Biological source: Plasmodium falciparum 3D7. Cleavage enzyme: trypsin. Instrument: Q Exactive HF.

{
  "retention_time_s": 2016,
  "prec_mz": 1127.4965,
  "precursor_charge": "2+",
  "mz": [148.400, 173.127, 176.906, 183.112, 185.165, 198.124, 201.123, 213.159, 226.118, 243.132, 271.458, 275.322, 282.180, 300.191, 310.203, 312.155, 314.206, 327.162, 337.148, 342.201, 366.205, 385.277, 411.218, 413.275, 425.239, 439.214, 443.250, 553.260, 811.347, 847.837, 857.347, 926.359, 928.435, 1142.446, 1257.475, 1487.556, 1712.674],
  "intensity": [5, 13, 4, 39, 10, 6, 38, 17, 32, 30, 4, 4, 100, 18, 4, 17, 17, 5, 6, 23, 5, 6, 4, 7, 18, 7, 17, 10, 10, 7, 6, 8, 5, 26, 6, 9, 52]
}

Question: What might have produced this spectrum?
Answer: VTVLEPQTEN[Deamidated]SEDEENYEK - high, 99%

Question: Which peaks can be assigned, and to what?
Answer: {"b(3)-H2O": 282.180, "y(14)": 1712.674, "b(2)-H2O": 183.112, "b(2)": 201.123, "int(PQ)": 226.118, "int(LE)": 243.132, "y(9)": 1142.446, "int(VLE)": 342.201, "b(3)": 300.191, "int(TVLE)": 443.250, "int(TVL)": 314.206, "int(VL)": 213.159, "a(2)": 173.127, "int(VL-CO)": 185.165, "y(4)": 553.260, "y(6)": 811.347, "y(12)": 1487.556, "y(14)-H2O^2+": 847.837, "y(3)": 439.214, "b(4)": 413.275, "y(10)": 1257.475, "a(4)": 385.277, "int(PQ-CO)": 198.124}

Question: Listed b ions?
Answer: b2, b3 and b4.

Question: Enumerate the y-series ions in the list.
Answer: y3, y4, y6, y9, y10, y12 and y14.